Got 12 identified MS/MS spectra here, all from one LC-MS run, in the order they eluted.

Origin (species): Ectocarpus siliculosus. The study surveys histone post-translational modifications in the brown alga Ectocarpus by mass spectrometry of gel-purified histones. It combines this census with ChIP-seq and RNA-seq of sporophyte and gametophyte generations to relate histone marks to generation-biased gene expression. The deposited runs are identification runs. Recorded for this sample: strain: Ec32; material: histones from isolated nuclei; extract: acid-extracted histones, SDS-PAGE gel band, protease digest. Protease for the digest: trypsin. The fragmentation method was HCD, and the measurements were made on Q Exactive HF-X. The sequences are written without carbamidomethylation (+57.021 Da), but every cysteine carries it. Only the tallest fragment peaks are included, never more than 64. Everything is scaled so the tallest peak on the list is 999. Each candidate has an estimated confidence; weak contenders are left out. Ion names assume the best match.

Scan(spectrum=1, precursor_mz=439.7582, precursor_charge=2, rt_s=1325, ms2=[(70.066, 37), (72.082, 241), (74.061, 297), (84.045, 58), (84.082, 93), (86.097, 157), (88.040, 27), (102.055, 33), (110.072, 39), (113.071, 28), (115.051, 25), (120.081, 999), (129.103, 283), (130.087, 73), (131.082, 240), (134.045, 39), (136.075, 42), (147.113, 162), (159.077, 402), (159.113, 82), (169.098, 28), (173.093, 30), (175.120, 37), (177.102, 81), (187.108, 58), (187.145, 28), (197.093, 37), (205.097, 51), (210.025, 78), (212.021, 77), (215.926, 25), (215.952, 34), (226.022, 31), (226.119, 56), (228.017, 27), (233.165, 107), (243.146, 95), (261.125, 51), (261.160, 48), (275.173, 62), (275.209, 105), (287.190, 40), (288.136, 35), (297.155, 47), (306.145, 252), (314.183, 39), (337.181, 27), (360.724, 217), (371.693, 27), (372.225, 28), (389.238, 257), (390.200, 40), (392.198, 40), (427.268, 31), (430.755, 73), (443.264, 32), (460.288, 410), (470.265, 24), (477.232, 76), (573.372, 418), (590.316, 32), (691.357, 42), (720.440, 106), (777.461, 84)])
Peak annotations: 147.113 y1 +K, 275.209 y2 +K, 460.288 y4 +AN, 573.372 y5 +L, 287.190 y5++, 720.440 y6 +F, 360.724 y6++, 777.461 y7 +G, 389.238 y7++, 159.077 b2 +TG, 306.145 b3 +F, 129.103 y1-H2O, 130.087 y1-NH3, 372.225 y3-NH3, 443.264 y4-NH3, 288.136 b3-H2O, 74.061 a1, 131.082 a2, 430.755 precursor-H2O++, 177.102 GF-CO internal, 205.097 GF internal, 233.165 FL-CO internal, 243.146 NK internal, 261.160 FL internal, 314.183 ANK internal, 427.268 LANK internal, 84.082 Imm-K-NH3, 86.097 Imm-L/I, 120.081 Imm-F
Assignment: TGFLANKK (0.99)
Explained intensity: 76%
Bond coverage: 6 of 7
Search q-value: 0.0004

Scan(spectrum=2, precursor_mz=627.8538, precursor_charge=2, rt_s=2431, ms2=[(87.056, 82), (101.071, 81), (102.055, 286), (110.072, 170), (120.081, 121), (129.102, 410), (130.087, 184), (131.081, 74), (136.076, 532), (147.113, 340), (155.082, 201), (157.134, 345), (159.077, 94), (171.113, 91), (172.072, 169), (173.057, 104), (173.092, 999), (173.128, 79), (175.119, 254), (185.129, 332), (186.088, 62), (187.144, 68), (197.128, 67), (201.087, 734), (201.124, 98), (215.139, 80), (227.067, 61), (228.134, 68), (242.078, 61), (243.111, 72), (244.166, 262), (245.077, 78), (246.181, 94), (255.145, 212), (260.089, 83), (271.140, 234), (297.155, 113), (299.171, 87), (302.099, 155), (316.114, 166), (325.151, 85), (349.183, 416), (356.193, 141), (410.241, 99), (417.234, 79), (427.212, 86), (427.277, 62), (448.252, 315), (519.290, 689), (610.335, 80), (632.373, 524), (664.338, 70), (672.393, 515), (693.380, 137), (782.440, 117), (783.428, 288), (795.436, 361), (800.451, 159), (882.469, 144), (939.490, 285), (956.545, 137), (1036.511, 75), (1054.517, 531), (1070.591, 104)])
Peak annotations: 147.113 y1 +K, 246.181 y2 +V, 672.393 y6, 800.451 y7 +Q, 956.545 y9 +GV, 1070.591 y10 +N, 185.129 b2 +LA, 299.171 b3 +N, 356.193 b4 +G, 129.102 y1-H2O, 130.087 y1-NH3, 782.440 y7-H2O, 783.428 y7-NH3, 157.134 a2, 243.111 ANG internal, 271.140 NGV internal, 87.056 Imm-N, 101.071 Imm-Q, 102.055 Imm-E
Assignment: LANGVQPTEVVK (0.99)
Explained intensity: 30%
Bond coverage: 7 of 11
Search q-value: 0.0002
Further peaks fit a co-eluting peptide: AEDGSYLAVSSR, charge 2, m/z 627.80; its peaks: 175.119 y1, 201.087 b2, 316.114 b3, 349.183 y3, 448.252 y4, 519.290 y5, 632.373 y6, 795.436 y7, 882.469 y8, 939.490 y9, 1054.517 y10

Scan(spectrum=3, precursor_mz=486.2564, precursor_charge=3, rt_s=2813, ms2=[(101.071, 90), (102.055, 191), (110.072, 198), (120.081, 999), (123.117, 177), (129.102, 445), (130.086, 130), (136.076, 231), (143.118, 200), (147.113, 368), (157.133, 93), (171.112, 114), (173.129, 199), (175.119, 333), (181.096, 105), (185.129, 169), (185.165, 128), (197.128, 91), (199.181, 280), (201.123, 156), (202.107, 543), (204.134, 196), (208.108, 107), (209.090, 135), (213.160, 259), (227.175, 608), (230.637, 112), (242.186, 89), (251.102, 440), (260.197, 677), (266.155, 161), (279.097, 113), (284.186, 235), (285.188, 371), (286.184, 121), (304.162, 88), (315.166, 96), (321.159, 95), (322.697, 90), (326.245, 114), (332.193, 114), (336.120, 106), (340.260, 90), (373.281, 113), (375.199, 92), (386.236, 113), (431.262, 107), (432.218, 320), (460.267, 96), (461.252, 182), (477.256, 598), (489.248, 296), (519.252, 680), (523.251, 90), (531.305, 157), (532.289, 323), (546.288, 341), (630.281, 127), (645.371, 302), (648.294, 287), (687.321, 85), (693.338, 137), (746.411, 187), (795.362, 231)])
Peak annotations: 175.119 y1 +R, 304.162 y2 +E, 375.199 y3 +A, 432.218 y4 +G, 519.252 y5 +S, 648.294 y6 +E, 795.362 y7 +F, 630.281 y6-H2O, 460.267 b4-H2O, 461.252 b4-NH3, 230.637 b4-H2O++, 531.305 b5-H2O, 532.289 b5-NH3, 266.155 b5-H2O++, 645.371 b6-NH3, 322.697 b6-H2O++, 101.071 a1, 102.055 Imm-E, 110.072 Imm-H, 120.081 Imm-F
Assignment: QLVHALFESGAER (0.99)
Explained intensity: 35%
Bond coverage: 7 of 12
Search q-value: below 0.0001

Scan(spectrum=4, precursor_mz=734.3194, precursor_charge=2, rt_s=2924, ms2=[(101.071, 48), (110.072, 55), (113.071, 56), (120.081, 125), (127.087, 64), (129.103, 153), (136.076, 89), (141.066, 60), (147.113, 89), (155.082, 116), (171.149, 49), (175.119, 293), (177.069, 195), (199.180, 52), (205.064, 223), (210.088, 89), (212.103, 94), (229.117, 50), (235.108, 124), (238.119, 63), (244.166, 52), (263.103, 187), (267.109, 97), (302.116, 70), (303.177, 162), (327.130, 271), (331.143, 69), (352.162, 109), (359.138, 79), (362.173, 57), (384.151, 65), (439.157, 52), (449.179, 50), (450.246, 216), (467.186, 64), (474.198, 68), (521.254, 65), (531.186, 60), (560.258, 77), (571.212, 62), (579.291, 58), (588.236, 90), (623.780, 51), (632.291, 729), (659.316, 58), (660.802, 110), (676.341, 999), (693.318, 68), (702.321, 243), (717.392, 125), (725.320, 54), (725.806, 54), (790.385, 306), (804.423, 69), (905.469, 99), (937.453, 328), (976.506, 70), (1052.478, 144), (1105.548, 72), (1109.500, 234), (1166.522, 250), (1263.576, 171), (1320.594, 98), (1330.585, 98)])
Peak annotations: 175.119 y1 +R, 303.177 y2 +Q, 450.246 y3 +F, 579.291 y4 +E, 676.341 y5 +P, 790.385 y6 +N, 937.453 y7 +F, 1052.478 y8 +D, 1109.500 y9 +G, 1166.522 y10 +G, 1263.576 y11 +P, 632.291 y11++, 1320.594 y12 +G, 660.802 y12++, 205.064 b2 +M(+15.99)G, 302.116 b3 +P, 359.138 b4 +G, 531.186 b6 +GD, 659.316 y5-NH3, 623.780 y11-NH3++, 141.066 b2-CH4SO, 238.119 b3-CH4SO, 352.162 b5-CH4SO, 467.186 b6-CH4SO, 177.069 a2, 331.143 a4, 702.321 precursor-CH4SO++, 725.320 precursor-H2O++, 725.806 precursor-NH3++, 127.087 GP-CO internal, 155.082 GP internal, 212.103 NP internal, 327.130 PGGD internal, 474.198 DFNP internal, 101.071 Imm-Q, 120.081 Imm-F
Assignment: M(+15.99)GPGGDFNPEFQR (0.99)
Explained intensity: 74%
Bond coverage: 12 of 12
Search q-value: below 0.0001
Further peaks fit a co-eluting peptide: DFVEATSPSGTTVR, charge 2, m/z 733.86; its peaks: 263.103 b2, 362.173 b3, 717.392 y7, 804.423 y8, 905.469 y9, 976.506 y10, 1105.548 y11

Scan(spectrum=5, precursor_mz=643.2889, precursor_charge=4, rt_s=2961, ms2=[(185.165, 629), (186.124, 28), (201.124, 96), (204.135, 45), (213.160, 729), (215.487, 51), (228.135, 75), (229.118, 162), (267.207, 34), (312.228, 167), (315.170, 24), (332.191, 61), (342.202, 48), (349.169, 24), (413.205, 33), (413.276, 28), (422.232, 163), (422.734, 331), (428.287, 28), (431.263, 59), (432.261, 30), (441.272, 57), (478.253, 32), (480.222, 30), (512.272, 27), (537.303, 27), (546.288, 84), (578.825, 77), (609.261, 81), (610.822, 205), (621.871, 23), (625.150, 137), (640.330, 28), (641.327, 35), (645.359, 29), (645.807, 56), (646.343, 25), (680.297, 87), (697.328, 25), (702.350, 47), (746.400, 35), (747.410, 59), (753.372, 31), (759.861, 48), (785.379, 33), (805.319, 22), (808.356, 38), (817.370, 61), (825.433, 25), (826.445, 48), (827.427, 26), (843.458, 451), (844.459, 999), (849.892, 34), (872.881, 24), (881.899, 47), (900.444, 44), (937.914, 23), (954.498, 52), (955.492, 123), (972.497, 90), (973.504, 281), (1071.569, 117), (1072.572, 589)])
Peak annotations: 537.303 y5, 753.372 y7 +SE, 900.444 y8 +F, 645.807 y11++ +M(+15.99)DK, 702.350 y12++ +I, 759.861 y13++ +D, 817.370 y14++ +D, 881.899 y15++ +E, 480.222 b4, 609.261 b5 +E, 680.297 b6 +A, 808.356 b7 +Q, 785.379 y14-CH4SO++, 849.892 y15-CH4SO++, 872.881 y15-H2O++, 186.124 a2
Assignment: NVHEEAQEDDIM(+15.99)DKFSEYGAVK (0.90)
Explained intensity: 10%
Bond coverage: 11 of 21
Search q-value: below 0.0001
Further peaks fit a co-eluting peptide: VIVQPTVDVQGK, charge 2, m/z 641.87; its peaks: 204.135 y2, 213.160 b2, 312.228 b3, 332.191 y3, 431.263 y4, 546.288 y5, 645.359 y6, 746.400 y7, 843.458 y8

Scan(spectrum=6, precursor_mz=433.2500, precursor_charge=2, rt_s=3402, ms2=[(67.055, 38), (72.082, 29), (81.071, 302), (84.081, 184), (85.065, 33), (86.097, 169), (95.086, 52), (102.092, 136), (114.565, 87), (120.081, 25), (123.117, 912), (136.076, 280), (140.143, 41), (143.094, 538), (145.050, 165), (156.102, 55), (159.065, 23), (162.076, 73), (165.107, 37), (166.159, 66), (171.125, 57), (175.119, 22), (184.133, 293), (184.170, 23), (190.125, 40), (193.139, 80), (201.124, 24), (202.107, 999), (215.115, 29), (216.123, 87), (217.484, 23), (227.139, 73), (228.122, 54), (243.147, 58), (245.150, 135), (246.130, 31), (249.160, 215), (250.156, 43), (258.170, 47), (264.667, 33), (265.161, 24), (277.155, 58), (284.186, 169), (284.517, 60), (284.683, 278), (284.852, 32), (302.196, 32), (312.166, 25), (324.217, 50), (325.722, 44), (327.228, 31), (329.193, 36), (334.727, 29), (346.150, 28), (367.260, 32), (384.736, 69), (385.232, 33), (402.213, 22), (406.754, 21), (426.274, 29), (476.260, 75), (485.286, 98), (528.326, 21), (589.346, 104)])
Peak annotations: 175.119 y1 +R, 329.193 y3 +GP, 476.260 y4 +F, 589.346 y5 +I, 277.155 b2 +YI, 312.166 y3-NH3, 249.160 a2, 86.097 Imm-L/I, 120.081 Imm-F, 136.076 Imm-Y
Assignment: YIIFGPR (0.90)
Explained intensity: 14%
Bond coverage: 4 of 6
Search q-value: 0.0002

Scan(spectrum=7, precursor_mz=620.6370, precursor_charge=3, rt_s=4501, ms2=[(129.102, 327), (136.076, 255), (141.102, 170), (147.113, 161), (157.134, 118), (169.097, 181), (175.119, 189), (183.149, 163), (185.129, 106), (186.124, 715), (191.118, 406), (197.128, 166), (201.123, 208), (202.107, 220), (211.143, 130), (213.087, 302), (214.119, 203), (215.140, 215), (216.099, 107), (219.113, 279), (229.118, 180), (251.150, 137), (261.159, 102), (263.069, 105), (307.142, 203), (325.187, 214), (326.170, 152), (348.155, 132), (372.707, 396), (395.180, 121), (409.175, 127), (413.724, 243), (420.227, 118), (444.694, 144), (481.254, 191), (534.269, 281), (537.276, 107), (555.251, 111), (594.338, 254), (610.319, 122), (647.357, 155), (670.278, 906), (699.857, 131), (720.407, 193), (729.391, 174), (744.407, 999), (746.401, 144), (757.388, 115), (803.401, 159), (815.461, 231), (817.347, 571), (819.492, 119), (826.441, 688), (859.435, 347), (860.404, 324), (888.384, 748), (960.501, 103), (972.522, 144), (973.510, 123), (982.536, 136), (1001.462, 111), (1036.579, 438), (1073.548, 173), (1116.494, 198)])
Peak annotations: 147.113 y1 +K, 307.142 y2 +C, 420.227 y3 +L, 534.269 y4 +N, 647.357 y5 +L, 744.407 y6 +P, 372.707 y6++, 859.435 y7 +D, 972.522 y8 +L, 555.251 b5, 670.278 b6 +D, 817.347 b7 +F, 409.175 b7++, 888.384 b8 +A, 444.694 b8++, 1001.462 b9 +L, 1116.494 b10 +D, 129.102 y1-H2O, 325.187 PLN internal, 326.170 LDP internal
Assignment: DREPGDFALDPLNLCK (0.99)
Explained intensity: 41%
Bond coverage: 11 of 15
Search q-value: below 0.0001

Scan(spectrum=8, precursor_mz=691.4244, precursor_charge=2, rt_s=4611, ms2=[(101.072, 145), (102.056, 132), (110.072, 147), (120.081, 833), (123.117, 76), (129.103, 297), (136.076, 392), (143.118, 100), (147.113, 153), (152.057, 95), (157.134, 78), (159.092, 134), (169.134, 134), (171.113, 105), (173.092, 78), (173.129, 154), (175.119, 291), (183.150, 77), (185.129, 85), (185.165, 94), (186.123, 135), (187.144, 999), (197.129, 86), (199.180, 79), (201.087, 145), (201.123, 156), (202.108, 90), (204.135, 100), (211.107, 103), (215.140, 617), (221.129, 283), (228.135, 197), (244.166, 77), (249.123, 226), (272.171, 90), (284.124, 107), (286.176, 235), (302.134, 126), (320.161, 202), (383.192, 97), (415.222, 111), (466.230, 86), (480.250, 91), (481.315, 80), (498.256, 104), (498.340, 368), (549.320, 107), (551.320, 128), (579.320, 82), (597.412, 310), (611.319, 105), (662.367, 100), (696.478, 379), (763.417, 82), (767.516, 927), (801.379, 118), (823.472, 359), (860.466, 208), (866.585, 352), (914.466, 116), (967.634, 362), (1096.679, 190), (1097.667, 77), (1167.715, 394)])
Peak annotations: 175.119 y1 +R, 498.340 y4 +PIL, 597.412 y5 +V, 696.478 y6 +V, 767.516 y7 +A, 866.585 y8 +V, 967.634 y9 +T, 1096.679 y10 +E, 1167.715 y11 +A, 215.140 b2 +TI, 286.176 b3 +A, 415.222 b4 +E, 481.315 y4-NH3, 197.129 b2-H2O, 498.256 b5-H2O, 187.144 a2, 143.118 VA-CO internal, 157.134 IA-CO internal, 171.113 VA internal, 173.092 AE-CO internal, 173.129 TV-CO internal, 185.129 IA internal, 201.087 AE internal, 201.123 TV internal, 284.124 AET-H2O internal, 302.134 AET internal, 102.056 Imm-E
Assignment: TIAETVAVVPILR (0.99)
Explained intensity: 54%
Bond coverage: 9 of 12
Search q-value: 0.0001

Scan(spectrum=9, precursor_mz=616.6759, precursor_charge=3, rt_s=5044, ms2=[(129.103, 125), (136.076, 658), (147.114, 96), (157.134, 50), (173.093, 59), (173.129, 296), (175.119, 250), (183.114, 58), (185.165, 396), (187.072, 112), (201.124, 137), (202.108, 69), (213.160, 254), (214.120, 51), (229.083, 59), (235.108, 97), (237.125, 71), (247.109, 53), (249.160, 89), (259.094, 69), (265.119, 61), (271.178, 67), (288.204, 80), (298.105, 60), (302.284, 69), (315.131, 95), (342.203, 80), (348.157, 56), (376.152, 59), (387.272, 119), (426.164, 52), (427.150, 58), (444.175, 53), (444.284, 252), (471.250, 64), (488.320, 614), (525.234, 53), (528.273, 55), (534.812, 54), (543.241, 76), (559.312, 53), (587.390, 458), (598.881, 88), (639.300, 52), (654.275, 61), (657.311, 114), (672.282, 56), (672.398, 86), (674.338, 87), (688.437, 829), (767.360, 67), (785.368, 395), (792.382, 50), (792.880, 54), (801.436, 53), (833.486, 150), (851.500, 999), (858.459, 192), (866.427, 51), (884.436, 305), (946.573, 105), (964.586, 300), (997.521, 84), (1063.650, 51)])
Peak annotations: 175.119 y1 +R, 288.204 y2 +L, 387.272 y3 +V, 488.320 y4 +T, 587.390 y5 +V, 688.437 y6 +T, 851.500 y7 +Y, 964.586 y8 +L, 1063.650 y9 +V, 213.160 b2 +VL, 342.203 b3 +E, 471.250 b4 +E, 528.273 b5 +G, 657.311 b6 +E, 785.368 b7 +Q, 884.436 b8 +V, 997.521 b9 +L, 271.178 y2-NH3, 833.486 y7-H2O, 946.573 y8-H2O, 639.300 b6-H2O, 767.360 b7-H2O, 866.427 b8-H2O, 185.165 a2, 173.129 TV-CO internal, 183.114 TV-H2O internal, 187.072 EG internal, 201.124 TV internal, 237.125 YT-CO internal, 247.109 YT-H2O internal, 259.094 EE internal, 265.119 YT internal, 315.131 GEQ internal, 444.175 EGEQ internal, 136.076 Imm-Y
Assignment: VLEEGEQVLYTVTVLR (0.99)
Explained intensity: 77%
Bond coverage: 14 of 15
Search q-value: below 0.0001

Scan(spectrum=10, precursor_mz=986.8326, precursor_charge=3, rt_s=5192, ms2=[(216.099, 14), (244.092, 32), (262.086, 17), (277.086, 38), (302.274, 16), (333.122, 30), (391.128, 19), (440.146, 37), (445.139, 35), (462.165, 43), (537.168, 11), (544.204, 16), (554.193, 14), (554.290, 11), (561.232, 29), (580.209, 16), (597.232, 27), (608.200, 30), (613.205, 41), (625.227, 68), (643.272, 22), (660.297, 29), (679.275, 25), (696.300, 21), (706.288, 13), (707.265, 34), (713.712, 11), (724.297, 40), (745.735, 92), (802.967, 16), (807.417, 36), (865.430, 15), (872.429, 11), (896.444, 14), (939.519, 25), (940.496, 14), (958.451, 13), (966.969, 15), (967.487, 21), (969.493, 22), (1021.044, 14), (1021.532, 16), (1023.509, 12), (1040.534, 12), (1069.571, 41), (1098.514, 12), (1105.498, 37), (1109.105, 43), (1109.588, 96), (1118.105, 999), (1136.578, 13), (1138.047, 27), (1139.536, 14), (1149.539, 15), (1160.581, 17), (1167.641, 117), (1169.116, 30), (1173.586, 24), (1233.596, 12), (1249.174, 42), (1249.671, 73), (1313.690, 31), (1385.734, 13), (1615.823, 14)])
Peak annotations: 802.967 y15++, 939.519 y18++ +GSE, 1021.044 y19++ +Y, 1069.571 y20++ +P, 1118.105 y21++ +P, 1167.641 y22++ +V, 1249.174 y23++ +Y, 1313.690 y24++ +E, 333.122 b3 +ANM(+15.99), 462.165 b4 +E, 625.227 b5 +Y, 724.297 b6 +V, 1109.105 y21-H2O++, 1109.588 y21-NH3++, 445.139 b4-NH3, 561.232 b5-CH4SO, 608.200 b5-NH3, 660.297 b6-CH4SO, 706.288 b6-H2O, 707.265 b6-NH3, 597.232 a5, 696.300 a6, 216.099 GTG internal, 262.086 NM(+15.99) internal, 277.086 M(+15.99)E internal, 391.128 NM(+15.99)E internal, 440.146 M(+15.99)EY internal, 554.193 NM(+15.99)EY internal, 1249.671 y23++ isotope
Assignment: ANM(+15.99)EYVPPYGSEGALYLRPLLFGTGAR (0.90)
Explained intensity: 74%
Bond coverage: 8 of 26
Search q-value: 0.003

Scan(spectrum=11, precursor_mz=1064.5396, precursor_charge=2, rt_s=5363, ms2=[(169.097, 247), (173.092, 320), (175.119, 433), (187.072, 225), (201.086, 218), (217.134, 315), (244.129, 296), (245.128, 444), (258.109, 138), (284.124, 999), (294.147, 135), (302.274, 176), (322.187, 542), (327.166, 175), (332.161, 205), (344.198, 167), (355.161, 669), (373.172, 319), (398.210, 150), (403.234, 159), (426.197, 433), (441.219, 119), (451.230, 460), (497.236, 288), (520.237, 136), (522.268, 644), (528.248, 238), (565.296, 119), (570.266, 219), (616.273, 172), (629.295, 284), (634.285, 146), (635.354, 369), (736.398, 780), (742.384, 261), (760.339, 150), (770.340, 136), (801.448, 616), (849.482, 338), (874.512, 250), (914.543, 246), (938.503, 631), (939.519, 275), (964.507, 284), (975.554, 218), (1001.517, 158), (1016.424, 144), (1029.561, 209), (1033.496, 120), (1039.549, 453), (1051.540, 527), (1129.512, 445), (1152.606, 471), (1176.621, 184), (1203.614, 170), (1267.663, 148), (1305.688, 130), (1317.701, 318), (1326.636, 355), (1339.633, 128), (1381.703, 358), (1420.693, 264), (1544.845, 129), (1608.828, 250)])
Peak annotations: 294.147 y2 +M(+15.99)K, 441.219 y3 +F, 528.248 y4 +S, 629.295 y5 +T, 742.384 y6 +L, 938.503 y8 +PV, 1039.549 y9 +T, 1267.663 y11 +DI, 1381.703 y12 +N, 1608.828 y15 +GGI, 173.092 b2 +TA, 244.129 b3 +A, 373.172 b4 +E, 520.237 b5 +F, 634.285 b7 +GG, 565.296 y5-CH4SO, 975.554 y9-CH4SO, 1317.701 y12-CH4SO, 355.161 b4-H2O, 616.273 b7-H2O
Assignment: TAAEFGGINDITPVLTSFM(+15.99)K (0.99)
Explained intensity: 29%
Bond coverage: 14 of 19
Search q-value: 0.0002

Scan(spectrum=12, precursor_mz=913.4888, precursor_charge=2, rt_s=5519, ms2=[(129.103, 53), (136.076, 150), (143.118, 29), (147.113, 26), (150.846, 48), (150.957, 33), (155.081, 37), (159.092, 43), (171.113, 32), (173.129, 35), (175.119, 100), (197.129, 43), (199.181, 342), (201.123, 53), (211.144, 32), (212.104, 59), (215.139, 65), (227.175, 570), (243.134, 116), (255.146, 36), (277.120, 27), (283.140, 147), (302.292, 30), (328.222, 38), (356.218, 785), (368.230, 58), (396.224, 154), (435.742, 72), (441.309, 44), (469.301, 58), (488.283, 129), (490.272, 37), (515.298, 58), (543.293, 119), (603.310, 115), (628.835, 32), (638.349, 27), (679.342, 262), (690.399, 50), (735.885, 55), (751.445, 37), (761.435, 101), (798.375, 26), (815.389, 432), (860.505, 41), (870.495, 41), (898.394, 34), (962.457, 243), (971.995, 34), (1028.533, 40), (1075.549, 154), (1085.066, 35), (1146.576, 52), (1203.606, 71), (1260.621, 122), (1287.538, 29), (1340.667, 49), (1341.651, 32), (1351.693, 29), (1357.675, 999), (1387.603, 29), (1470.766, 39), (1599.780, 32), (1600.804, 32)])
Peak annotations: 175.119 y1 +R, 488.283 y4 +LAE, 603.310 y5 +D, 815.389 y7 +PD, 962.457 y8 +F, 1075.549 y9 +L, 1146.576 y10 +A, 1203.606 y11 +G, 1260.621 y12 +G, 1357.675 y13 +P, 679.342 y13++, 1470.766 y14 +L, 735.885 y14++, 227.175 b2 +IL, 356.218 b3 +E, 469.301 b4 +L, 199.181 a2, 328.222 a3, 441.309 a4, 155.081 PG internal, 211.144 LP internal, 212.104 PGG internal, 215.139 LE-CO internal, 243.134 LE internal, 283.140 PGGA internal, 396.224 PGGAL internal, 543.293 PGGALF internal
Assignment: ILELPGGALFPDDLAER (0.99)
Explained intensity: 77%
Bond coverage: 12 of 16
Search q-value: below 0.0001